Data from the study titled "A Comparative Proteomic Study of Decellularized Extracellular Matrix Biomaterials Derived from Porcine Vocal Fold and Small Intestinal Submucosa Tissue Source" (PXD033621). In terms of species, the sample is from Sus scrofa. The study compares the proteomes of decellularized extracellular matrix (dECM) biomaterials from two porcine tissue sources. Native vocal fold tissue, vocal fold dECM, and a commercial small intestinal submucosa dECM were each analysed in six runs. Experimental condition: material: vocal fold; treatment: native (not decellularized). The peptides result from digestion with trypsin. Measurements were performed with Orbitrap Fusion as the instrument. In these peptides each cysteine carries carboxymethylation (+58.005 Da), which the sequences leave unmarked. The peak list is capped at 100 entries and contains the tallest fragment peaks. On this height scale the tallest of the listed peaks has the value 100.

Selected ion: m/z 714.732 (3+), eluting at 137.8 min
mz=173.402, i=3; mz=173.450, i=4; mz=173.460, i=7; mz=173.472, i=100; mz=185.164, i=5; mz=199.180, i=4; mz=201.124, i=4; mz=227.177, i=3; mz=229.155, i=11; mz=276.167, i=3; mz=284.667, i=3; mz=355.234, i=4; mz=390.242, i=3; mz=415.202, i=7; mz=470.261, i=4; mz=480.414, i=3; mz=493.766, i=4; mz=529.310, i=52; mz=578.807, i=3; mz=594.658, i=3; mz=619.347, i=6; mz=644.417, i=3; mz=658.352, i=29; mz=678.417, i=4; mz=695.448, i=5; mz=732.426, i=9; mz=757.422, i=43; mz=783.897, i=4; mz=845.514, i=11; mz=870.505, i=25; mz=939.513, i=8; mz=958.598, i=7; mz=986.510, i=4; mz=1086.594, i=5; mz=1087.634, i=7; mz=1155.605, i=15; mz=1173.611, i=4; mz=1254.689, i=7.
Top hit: ILQLNLEDFSVLVEPGVTR (0.99)
Calculated monoisotopic mass: 2141.1732 Da; Bond coverage: 11 of 18; Order not shown by the fragments: L4-L6, E7-D8, P15-V17, T18-R19
Fragment matches:
a2 199.180
int VT 201.124
b2 227.177
y2 276.167
b3 355.234
int LNLE 470.261
y5 529.310
y6 658.352
b6-NH3 678.417
b6 695.448
y7 757.422
y8 870.505
b8 939.513
b9 1086.594
b10-H2O 1155.605
b10 1173.611